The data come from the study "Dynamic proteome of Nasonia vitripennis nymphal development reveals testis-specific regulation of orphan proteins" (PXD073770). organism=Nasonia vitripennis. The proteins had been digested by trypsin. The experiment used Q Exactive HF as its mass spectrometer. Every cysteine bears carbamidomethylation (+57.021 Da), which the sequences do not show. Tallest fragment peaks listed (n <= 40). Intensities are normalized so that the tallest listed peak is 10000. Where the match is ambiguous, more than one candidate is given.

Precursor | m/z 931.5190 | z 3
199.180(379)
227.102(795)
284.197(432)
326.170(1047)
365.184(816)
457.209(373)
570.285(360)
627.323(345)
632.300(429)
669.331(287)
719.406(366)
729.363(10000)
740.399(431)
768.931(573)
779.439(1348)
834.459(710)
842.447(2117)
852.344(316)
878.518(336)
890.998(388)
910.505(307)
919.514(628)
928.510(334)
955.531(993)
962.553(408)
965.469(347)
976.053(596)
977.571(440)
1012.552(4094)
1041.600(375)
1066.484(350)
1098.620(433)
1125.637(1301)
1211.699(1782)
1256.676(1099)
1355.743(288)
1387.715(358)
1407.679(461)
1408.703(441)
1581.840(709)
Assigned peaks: 729.363 y8, 365.184 y8++, 842.447 y9, 955.531 y10, 1012.552 y11, 1125.637 y12, 1256.676 y13, 1355.743 y14, 1581.840 y16, 284.197 b3, 928.510 b9, 1041.600 b10, 1098.620 b11, 1211.699 b12, 719.406 b14++, 768.931 b15++, 834.459 b16++, 890.998 b17++, 919.514 b18++, 976.053 b19++, 910.505 b9-H2O, 227.102 internal PE, 326.170 internal PEV, 457.209 internal PEVM
Ranked matches:
- IAVKDDKTGLGLPEVMLGLLPGGGGTQR	fairly high
PTMs: none
Elemental formula: C122H210N34O38S
Theoretical neutral mass: 2791.5266 Da
Precursor mass error: +3.1 ppm
Intensity explained: 81%
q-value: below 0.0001
From protein: Trifunctional enzyme subunit alpha, mitochondrial (A0A7M7GF85)
Residues: 161-188
Taxon: Nasonia vitripennis
Measured neutral mass: 2791.535 Da
Stretches of unproven order: I1-V3, K4-G9, P13-E14, P21-R28